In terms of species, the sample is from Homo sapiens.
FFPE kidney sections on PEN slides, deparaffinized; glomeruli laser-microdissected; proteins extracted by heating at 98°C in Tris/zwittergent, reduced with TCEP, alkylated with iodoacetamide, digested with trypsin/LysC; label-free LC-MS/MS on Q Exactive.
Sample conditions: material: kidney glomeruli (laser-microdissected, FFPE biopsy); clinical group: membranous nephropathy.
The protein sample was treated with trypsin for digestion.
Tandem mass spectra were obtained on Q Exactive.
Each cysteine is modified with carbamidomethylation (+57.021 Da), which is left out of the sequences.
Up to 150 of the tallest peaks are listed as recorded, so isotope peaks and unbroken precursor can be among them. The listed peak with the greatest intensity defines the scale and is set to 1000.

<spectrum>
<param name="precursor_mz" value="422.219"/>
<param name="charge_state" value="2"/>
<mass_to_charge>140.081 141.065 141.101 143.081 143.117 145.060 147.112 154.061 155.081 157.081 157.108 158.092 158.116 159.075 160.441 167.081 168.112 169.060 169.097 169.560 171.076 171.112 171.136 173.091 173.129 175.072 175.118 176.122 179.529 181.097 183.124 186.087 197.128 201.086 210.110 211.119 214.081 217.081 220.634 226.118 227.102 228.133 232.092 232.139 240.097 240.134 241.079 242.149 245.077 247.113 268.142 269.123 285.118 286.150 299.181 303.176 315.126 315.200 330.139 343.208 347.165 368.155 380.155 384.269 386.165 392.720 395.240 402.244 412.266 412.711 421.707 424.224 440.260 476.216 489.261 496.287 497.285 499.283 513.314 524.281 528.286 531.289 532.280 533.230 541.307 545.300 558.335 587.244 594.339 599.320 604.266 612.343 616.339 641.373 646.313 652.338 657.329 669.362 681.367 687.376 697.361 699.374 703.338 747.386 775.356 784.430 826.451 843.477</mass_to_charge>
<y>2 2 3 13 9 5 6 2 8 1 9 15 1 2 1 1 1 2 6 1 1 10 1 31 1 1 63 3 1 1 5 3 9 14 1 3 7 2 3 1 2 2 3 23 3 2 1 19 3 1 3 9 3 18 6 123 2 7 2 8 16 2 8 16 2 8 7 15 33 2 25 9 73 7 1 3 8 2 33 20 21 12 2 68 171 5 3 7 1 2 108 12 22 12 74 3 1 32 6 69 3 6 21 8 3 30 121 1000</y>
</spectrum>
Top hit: SGSATPPAR
Reliability: 0.99
Formula: C34H58N12O13; Share of listed intensity explained: 16%; Backbone bonds with an ion: 6 of 8; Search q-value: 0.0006; Source protein: Isoform 3 of Na(+)/H(+) exchange regulatory cofactor NHE-RF2 (NHERF2, Q15599-3); Taxon: Homo sapiens
Ions assigned:
  145.060 b2
  157.108 y1-H2O
  158.092 y1-NH3
  175.118 y1
  176.122 y1 iso1
  214.081 b3-H2O
  220.634 y4 2+
  232.092 b3
  285.118 b4-H2O
  343.208 y3
  386.165 b5-H2O
  440.260 y4
  524.281 y5-NH3
  541.307 y5
  594.339 y6-H2O
  612.343 y6
  681.367 y7-H2O
  699.374 y7